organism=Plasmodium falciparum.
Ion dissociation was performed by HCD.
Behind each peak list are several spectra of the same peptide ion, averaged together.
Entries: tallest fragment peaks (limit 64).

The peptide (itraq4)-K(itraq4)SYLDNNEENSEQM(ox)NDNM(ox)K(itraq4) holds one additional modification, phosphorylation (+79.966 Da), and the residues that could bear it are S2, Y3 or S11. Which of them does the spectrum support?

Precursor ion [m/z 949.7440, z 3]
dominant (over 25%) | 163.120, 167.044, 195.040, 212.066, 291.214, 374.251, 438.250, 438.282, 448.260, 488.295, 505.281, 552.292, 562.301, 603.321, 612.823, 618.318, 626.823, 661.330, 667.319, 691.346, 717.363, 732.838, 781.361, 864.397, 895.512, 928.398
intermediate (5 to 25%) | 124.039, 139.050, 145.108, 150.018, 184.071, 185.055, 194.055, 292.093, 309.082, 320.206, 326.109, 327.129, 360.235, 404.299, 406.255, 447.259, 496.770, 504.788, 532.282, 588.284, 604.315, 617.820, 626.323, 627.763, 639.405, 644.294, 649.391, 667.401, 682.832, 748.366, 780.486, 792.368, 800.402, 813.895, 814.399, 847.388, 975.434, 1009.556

There is a fit between b5++ at 448.260, b7++ at 562.301 and b8++ at 626.823 and S11, and none between b5++ at 448.260, b7++ at 562.301 and b8++ at 626.823 and Y3. S11, not S2, is consistent with b5++ at 448.260, b7++ at 562.301 and b8++ at 626.823. It sits on S11: (itraq4)-K(itraq4)SYLDNNEENS(ph)EQM(ox)NDNM(ox)K(itraq4).

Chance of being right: 99%
Ions assigned: 145.108 tag ion | 291.214 y1+ | 374.251 y2-CH4SO+ | 438.250 y2+ | 448.260 b5++ | 488.295 y3-CH4SO+ | 496.770 b6-NH3++ | 505.281 b6++ | 552.292 y3+ | 562.301 b7++ | 603.321 y4-CH4SO+ | 604.315 y4-CH4SO+ iso1 | 617.820 b8-H2O++ | 626.823 b8++ | 627.763 y9-H3PO4++ | 639.405 a3+ | 649.391 b3-H2O+ | 667.319 y4+ | 667.401 b3+ | 682.832 b9-NH3++ | 691.346 b9++ | 717.363 y5-CH4SO+ | 748.366 b10++ | 780.486 b4+ | 781.361 y5+ | 864.397 y6-CH4SO+ | 895.512 b5+ | 928.398 y6+ | 1009.556 b6+